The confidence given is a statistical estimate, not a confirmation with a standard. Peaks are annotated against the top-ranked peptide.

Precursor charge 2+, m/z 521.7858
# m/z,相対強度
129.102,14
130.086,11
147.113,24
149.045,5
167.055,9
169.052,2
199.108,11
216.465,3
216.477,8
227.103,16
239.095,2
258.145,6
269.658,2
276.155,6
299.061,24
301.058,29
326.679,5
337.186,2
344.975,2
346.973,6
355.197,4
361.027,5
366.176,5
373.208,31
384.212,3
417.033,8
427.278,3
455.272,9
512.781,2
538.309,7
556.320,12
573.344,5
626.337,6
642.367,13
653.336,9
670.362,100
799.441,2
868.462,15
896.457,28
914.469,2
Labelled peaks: 147.113 y(1), 276.155 y(2), 373.208 y(3), 455.272 b(4), 556.320 b(5), 670.362 b(6), 384.212 b(7)++, 896.457 b(8), 129.102 y(1)-H2O, 130.086 y(1)-NH3, 258.145 y(2)-H2O, 355.197 y(3)-H2O, 538.309 b(5)-H2O, 269.658 b(5)-H2O++, 653.336 b(6)-NH3, 326.679 b(6)-H2O++, 427.278 a(4), 642.367 a(6), 868.462 a(8), 512.781 parent-H2O++, 199.108 PE-CO internal, 227.103 PE internal
Best candidate: RQAVTNPEK [0.99]
PTMs: none
Chemical formula: C43H75N15O15
Calculated monoisotopic mass: 1041.5567 Da
Matched intensity: 73%
Backbone bonds with an ion: 5 of 8
Precursor neutral mass: 1041.557 Da
Residues whose order the peaks leave open: R1-V4

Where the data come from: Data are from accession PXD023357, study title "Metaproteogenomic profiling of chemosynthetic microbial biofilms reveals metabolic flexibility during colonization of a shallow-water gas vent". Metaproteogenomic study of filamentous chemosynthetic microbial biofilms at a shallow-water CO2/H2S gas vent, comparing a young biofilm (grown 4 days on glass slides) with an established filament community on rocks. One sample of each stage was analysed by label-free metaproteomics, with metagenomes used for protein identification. Proteins extracted in Laemmli buffer with DTT, sonication, 95 °C, then urea; SDS-PAGE in-gel tryptic digest; label-free nanoLC-MS/MS on C18 with Q Exactive HF, data-dependent top-20 HCD; X!Tandem search against metagenomes. Sample details: organism: microbial mat metagenome (Epsilon- and Gammaproteobacteria); material: filamentous microbial biofilm; setting: shallow-water marine gas vent, about 3 m depth; extract: total protein, Laemmli buffer and urea, in-gel trypsin digest; method: label-free nanoLC-MS/MS, C18, Q Exactive HF, data-dependent acquisition. Protease for the digest: trypsin.